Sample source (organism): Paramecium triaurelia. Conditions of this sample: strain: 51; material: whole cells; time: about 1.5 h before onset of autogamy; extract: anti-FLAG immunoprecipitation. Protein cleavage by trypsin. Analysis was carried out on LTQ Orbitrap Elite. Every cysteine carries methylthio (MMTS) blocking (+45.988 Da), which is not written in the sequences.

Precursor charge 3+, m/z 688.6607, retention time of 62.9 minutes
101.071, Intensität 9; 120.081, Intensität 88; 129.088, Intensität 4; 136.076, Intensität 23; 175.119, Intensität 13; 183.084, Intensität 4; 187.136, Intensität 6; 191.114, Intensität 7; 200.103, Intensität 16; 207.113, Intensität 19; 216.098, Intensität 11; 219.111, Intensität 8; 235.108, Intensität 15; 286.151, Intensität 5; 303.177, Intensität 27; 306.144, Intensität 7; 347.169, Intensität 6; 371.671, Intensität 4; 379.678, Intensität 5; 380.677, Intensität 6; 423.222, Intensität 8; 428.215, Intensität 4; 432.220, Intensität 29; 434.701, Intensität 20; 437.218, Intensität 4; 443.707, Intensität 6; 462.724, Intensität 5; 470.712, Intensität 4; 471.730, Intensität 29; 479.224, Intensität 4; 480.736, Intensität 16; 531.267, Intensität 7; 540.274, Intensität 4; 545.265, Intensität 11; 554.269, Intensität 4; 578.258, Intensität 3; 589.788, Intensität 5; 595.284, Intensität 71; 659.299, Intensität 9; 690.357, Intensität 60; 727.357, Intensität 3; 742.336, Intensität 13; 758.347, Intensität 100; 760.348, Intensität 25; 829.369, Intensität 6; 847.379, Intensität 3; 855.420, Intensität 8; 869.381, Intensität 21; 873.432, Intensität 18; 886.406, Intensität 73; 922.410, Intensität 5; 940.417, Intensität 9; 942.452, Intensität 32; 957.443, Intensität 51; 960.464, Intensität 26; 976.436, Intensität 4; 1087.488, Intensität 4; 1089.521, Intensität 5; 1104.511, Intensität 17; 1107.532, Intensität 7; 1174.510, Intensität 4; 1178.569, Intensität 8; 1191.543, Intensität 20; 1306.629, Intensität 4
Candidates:
1. TNEKGETISFAQYYEQR, 99%
Modifications: none; Elemental formula: C90H134N24O32; Calculated monoisotopic mass: 2062.9596 Da; Intensity explained: 88%; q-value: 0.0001; Specificity: one end was not made by the enzyme; Residues the ladder does not order: T1-N2, E3-E6
Peak labels: 101.071 [immonium Q]; 120.081 [immonium F]; 136.076 [immonium Y]; 175.119 [y1]; 200.103 [int AQ]; 207.113 [int SF-CO]; 216.098 [b2]; 219.111 [int FA]; 235.108 [int SF]; 286.151 [y2-NH3]; 303.177 [y2]; 306.144 [int SFA]; 347.169 [int FAQ]; 371.671 [b7-H2O^2]; 379.678 [y5^2]; 380.677 [b7^2]; 428.215 [b8-H2O^2]; 432.220 [y3]; 434.701 [y6-H2O^2]; 437.218 [b8^2]; 443.707 [y6^2]; 470.712 [y7-NH3^2]; 471.730 [b9-H2O^2]; 479.224 [y7^2]; 480.736 [b9^2]; 545.265 [b10-H2O^2]; 554.269 [b10^2]; 578.258 [y4-NH3]; 589.788 [b11^2]; 595.284 [y4]; 659.299 [b6]; 742.336 [b7-H2O]; 758.347 [y5]; 760.348 [b7]; 855.420 [b8-H2O]; 869.381 [y6-NH3]; 873.432 [b8]; 886.406 [y6]; 940.417 [y7-NH3]; 942.452 [b9-H2O]; 957.443 [y7]; 960.464 [b9]; 1087.488 [y8-NH3]; 1089.521 [b10-H2O]; 1104.511 [y8]; 1107.532 [b10]; 1174.510 [y9-NH3]; 1178.569 [b11]; 1191.543 [y9]; 1306.629 [b12]